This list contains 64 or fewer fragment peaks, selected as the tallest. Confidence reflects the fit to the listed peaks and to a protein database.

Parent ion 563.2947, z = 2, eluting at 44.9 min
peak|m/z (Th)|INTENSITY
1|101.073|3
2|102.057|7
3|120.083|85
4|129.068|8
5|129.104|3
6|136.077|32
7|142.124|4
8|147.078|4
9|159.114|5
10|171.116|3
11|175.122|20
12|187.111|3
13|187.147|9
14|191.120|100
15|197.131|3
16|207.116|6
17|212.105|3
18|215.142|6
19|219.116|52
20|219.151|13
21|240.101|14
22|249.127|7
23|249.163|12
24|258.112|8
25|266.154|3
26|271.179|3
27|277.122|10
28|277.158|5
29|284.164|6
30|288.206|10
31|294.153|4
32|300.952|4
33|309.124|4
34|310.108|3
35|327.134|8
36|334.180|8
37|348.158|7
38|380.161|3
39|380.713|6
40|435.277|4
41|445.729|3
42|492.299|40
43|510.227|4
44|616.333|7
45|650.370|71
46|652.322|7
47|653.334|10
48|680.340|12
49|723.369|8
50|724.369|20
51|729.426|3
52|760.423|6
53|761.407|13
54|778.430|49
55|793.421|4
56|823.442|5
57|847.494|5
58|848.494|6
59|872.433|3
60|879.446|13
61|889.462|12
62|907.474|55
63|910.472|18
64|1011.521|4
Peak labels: y1 +R = 175.122, y2 +L = 288.206, y3 +F = 435.277, y4 +G = 492.299, y6 +SA = 650.370, y7 +Q = 778.430, y8 +E = 907.474, b2 +AF = 219.116, b3 +E = 348.158, y2-NH3 = 271.179, y7-H2O = 760.423, y7-NH3 = 761.407, y7-H2O++ = 380.713, y8-H2O = 889.462, y8-NH3++ = 445.729, a2 = 191.120, int(AG) = 129.068, int(EQ-H2O) = 240.101, int(FE-CO) = 249.127, int(EQ) = 258.112, int(FE) = 277.122, imm. Q = 101.073, imm. E = 102.057, imm. F = 120.083
Match: AFEQSAGFLR (prob. 0.99)
Mods: none
Monoisotopic mass: 1124.5615 Da
Cleavages seen: 7 of 9
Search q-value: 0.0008
Likely co-fragmented peptide: LGYIGLTDM[+15.9949]K/2 at m/z 563.80, with b2 = 171.116, y2 = 294.153, b3 = 334.180, y4 = 510.227, y6 = 680.340, y7 = 793.421

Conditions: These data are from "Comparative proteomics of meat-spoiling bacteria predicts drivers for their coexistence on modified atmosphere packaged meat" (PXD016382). Sample conditions: material: bacterial cells; medium: meat simulation medium; time: exponential growth phase. Cleavage enzyme: trypsin. Which instrument and fragmentation? Q Exactive HF-X and HCD.